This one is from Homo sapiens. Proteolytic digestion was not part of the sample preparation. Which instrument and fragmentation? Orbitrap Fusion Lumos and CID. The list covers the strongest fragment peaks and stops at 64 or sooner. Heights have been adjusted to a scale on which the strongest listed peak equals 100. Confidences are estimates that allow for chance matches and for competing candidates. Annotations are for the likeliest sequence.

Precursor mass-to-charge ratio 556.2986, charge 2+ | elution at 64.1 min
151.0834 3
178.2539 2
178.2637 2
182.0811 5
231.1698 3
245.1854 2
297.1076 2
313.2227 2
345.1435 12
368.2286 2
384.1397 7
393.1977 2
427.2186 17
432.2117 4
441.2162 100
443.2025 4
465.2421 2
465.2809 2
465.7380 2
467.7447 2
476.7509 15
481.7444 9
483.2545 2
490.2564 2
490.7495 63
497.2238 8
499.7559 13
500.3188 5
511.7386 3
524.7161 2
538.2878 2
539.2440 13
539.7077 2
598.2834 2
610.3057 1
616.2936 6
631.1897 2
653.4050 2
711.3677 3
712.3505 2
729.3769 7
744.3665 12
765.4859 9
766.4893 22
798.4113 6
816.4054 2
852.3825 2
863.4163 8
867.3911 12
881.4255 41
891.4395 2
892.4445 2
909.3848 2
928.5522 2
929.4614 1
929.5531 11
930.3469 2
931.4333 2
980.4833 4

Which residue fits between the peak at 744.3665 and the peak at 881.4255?
The difference is 137.0590, which corresponds to histidine (H), residue mass 137.0589.

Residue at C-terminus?
Leucine or isoleucine, L/I.

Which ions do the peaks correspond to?
y2: 231.1698
y3: 368.2286
b7-H2O^2: 432.2117
b7^2: 441.2162
b4-NH3: 465.2421
b8-H2O^2: 481.7444
y4: 483.2545
b8^2: 490.7495
b6: 744.3665
b7-H2O: 863.4163
b7: 881.4255

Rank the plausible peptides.
(-17.03)-QTIRFDHVI (prob. 99%)